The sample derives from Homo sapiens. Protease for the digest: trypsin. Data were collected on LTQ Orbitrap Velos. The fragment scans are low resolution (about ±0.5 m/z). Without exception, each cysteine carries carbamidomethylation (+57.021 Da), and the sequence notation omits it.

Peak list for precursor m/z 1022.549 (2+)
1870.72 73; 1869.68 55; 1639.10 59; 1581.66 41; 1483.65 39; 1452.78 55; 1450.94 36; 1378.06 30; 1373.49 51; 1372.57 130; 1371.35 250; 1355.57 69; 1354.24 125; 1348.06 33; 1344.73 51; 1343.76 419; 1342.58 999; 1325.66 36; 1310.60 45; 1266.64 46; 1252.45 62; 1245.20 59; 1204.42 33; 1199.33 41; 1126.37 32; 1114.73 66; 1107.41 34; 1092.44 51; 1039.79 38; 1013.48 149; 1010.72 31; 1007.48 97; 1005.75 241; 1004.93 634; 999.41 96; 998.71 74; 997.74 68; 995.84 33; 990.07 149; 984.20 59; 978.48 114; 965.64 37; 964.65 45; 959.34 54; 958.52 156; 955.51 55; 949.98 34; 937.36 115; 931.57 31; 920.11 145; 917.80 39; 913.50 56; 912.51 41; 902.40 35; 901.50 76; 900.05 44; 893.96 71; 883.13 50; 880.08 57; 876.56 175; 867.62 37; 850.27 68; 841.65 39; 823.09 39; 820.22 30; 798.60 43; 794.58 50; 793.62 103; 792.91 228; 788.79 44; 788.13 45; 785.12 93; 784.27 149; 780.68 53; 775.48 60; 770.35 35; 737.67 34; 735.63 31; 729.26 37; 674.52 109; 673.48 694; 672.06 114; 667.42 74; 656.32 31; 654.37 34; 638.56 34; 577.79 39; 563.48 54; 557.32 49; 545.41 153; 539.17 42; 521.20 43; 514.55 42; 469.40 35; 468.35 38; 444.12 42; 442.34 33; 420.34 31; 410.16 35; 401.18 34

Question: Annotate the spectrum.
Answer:
| m/z | ion |
|---|---|
| 545.41 | y4 |
| 673.48 | y5 +K |
| 901.50 | y7 +LD |
| 1114.73 | y9 +VN |
| 1342.58 | y11 +PM |
| 672.06 | y11 2+ |
| 792.91 | y13 2+ +NK |
| 937.36 | y16 2+ +SSD |
| 1371.35 | b13 |
| 656.32 | y5-NH3 |
| 770.35 | y6-H2O |
| 1325.66 | y11-NH3 |
| 1452.78 | y12-H2O |
| 557.32 | b6-NH3 |
| 912.51 | b9-H2O |
| 913.50 | b9-NH3 |
| 1013.48 | parent-H2O 2+ |
| 674.52 | y5 13C |
| 1343.76 | y11 13C |

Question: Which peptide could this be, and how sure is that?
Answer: GLSSDNKPMVNLDKLKER
Chance of being right: 99%

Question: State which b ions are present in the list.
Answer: b13.

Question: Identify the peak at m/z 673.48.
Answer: The peak at m/z 673.48 is the ion y5, which here means the last 5 residues (KLKER), charge 1+.

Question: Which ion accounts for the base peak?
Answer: The ion at m/z 1342.58 is y11, corresponding to the last 11 residues (PMVNLDKLKER), charge 1+.

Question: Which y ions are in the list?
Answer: y4, y5, y7, y9, y11, y13 and y16.